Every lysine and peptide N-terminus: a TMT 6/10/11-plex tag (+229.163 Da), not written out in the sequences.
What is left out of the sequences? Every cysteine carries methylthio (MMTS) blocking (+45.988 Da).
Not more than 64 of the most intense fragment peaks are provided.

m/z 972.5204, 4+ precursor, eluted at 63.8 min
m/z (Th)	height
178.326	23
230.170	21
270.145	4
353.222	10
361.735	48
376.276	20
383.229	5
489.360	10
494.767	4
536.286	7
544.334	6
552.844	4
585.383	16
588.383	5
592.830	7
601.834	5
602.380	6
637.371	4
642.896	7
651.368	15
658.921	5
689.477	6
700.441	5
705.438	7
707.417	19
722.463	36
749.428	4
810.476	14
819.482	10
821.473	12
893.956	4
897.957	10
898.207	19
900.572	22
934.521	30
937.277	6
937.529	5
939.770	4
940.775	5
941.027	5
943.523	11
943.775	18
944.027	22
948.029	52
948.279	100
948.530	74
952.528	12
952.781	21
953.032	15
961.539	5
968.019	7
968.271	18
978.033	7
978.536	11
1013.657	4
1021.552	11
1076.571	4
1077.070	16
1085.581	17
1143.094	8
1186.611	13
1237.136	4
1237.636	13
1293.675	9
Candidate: RRPT(ph)PATLVLTSDQSSPEIDEDRIPNSLLK - 0.99
Calculated mass: 3886.0607 Da | Precursor error: -2.1 ppm | Bond coverage: 19 of 29 | Species: Mus musculus | Precursor neutral mass: 3886.052 Da | Residues the ladder does not order: R1-A6, T7-L8, P17-E18, I19-D20, P25-N26, S27-L28
Fragment assignments: cleaved tag = 230.17; PAT internal = 270.15; b4-H3PO4++ = 361.74; y1 = 376.28; PATL internal = 383.23; y2 = 489.36; b6++ = 494.77; b7-H2O++ = 536.29; b8-H3PO4++ = 552.84; y8++ = 585.38; b8-H2O++ = 592.83; b8++ = 601.83; b9-H3PO4++ = 602.38; y9++ = 642.90; b9++ = 651.37; b10-H3PO4++ = 658.92; y4 = 689.48; y10++ = 707.42; b4-H3PO4 = 722.46; b11-H2O++ = 749.43; b13-H3PO4++ = 810.48; y12++ = 821.47; y6 = 900.57; y14++ = 934.52; parent-H3PO4++++ = 948.03; parent-H3PO4++++ 13C = 948.28; parent-H3PO4++++ 13C2 = 948.53; b16-H3PO4++ = 961.54; parent-H2O++++ = 968.02; parent-NH3++++ = 968.27; y15++ = 978.03; y15++ 13C = 978.54; y7 = 1013.66; y16++ = 1021.55; y17-H2O++ = 1076.57; y17-NH3++ = 1077.07; y17++ = 1085.58; y18++ = 1143.09; y19++ = 1186.61; y20++ = 1237.14; b20++ = 1237.64; y21++ = 1293.68

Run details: Sample organism: Mus musculus. Protease for the digest: trypsin. Acquisition was done on Orbitrap Fusion Lumos.